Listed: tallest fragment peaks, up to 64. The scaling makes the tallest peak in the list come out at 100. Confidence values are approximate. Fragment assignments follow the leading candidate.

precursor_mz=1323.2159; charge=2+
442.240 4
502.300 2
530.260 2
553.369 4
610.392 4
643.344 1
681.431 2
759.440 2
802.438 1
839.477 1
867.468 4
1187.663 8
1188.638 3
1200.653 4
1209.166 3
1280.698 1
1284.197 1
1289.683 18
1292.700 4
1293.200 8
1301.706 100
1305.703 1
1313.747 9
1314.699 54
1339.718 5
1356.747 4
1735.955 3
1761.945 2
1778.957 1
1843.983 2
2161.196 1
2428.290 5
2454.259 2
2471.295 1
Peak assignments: [(502.300, "y4"), (802.438, "y6"), (1356.747, "y11"), (1778.957, "y15"), (1209.166, "y22++"), (442.240, "b4"), (867.468, "b9"), (1289.683, "b13"), (1843.983, "b18"), (2471.295, "b23"), (1339.718, "y11-NH3"), (1761.945, "y15-NH3"), (1200.653, "y22-NH3++"), (2454.259, "b23-NH3"), (839.477, "a9"), (1314.699, "parent-NH3++")]
Interpretation: VEGRPGASLPPLDLQALEK(+43.01)ELVDR
Match confidence: 0.40
Next best: nothing close
Neutral mass: 2644.417 Da

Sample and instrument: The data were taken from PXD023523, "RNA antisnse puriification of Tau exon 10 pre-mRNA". Biological source: Homo sapiens. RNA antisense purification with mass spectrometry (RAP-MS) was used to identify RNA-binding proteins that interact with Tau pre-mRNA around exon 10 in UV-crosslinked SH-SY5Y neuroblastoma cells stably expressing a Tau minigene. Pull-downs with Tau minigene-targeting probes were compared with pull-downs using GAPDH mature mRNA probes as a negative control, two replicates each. Sample conditions: strain: SH-SY5Y; material: cells; genotype: stably expressing Tau minigene; treatment: Tau minigene pre-mRNA probe pull-down; extract: RNA antisense purification after UV crosslinking. Enzymatic digestion was performed using trypsin. Instrument: Q Exactive HF (fragmentation by HCD).